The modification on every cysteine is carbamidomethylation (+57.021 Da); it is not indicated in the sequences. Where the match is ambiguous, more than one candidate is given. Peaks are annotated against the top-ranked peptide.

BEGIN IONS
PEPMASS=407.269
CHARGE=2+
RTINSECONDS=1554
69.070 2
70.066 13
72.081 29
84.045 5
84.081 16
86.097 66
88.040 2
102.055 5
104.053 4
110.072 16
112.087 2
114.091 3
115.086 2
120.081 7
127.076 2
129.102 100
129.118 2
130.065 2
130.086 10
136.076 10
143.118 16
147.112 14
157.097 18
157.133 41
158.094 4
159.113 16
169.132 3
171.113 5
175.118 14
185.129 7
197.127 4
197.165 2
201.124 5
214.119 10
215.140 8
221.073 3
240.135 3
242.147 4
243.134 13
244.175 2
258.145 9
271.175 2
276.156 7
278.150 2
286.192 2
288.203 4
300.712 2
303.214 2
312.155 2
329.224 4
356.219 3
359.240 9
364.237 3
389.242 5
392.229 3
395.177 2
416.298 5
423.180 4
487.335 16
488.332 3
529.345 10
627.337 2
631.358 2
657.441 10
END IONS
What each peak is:
y1+ +K: 147.112
y2+ +R: 303.214
y3+ +L: 416.298
y4+ +A: 487.335
y4++: 244.175
y5++ +L: 300.712
y6+ +G: 657.441
y6++: 329.224
b2+ +GV: 157.097
b3+ +G: 214.119
y1-NH3+: 130.086
a2+: 129.102
internal GL-CO: 143.118
internal LA-CO: 157.133
internal GL: 171.113
internal LA: 185.129
immonium V: 72.081
immonium K-NH3: 84.081
immonium L/I: 86.097
immonium R-NH3: 112.087
Likeliest peptide: GVGLALRK
Conf.: confident, 99%
Competing matches: none close
Modified residues: none
Calculated mass: 812.5232 Da
Matched intensity: 62%
Bonds covered: 6 of 7
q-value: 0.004
Protein match: Fatty acid-binding protein 5 (Fabp5, Q05816)
Protein's organism: Mus musculus
Measured neutral mass: 812.523 Da
Order not fixed by the main ion series: G1-V2

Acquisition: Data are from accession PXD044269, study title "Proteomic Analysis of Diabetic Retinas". The sample was sourced from Mus musculus. The study asks how diabetes changes the retinal proteome and O-glycoproteome in mice. Retinas from streptozotocin-induced diabetic and vehicle-treated control mice were taken 12 weeks after injection and analysed by global GeLC-MS/MS proteomics, with a separate O-glycan enriched workflow. Experimental condition: strain: C57BL/6J; material: retina; extract: global proteome (no glycan enrichment). The sample was digested using trypsin. MS instrument: LTQ Orbitrap Velos | fragmentation: HCD.